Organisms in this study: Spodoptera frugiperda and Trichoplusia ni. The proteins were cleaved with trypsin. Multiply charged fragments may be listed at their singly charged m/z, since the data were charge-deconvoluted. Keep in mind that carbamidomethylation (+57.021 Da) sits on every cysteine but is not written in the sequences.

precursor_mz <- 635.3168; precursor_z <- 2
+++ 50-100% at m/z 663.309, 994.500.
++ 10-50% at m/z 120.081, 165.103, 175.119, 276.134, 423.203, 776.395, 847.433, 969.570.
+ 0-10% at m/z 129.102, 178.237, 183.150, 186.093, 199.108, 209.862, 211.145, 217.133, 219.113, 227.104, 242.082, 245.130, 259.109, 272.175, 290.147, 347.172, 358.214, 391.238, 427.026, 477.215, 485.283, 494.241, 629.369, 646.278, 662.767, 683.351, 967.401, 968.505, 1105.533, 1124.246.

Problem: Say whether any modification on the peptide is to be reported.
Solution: No reportable modification.

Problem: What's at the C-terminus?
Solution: R, arginine.

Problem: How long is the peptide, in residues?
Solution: Residues: 10.

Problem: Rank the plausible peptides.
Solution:
1. FQFAIPFEDR: 0.99

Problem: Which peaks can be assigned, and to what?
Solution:
ion	m/z
imm F	120.08
y1	175.12
int. IP-CO	183.15
int. IP	211.15
int. PF-CO	217.13
int. FA	219.11
int. PF	245.13
b2-NH3	259.11
b2	276.13
y2	290.15
int. QFA	347.17
int. IPF	358.21
b3	423.20
b4-NH3	477.22
b4	494.24
y5-NH3	646.28
y5	663.31
y6	776.40
y7	847.43
y8	994.50
y9-NH3	1105.53

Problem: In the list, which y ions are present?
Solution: y1, y2, y5, y6, y7 and y8.

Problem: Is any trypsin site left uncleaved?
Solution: None were missed.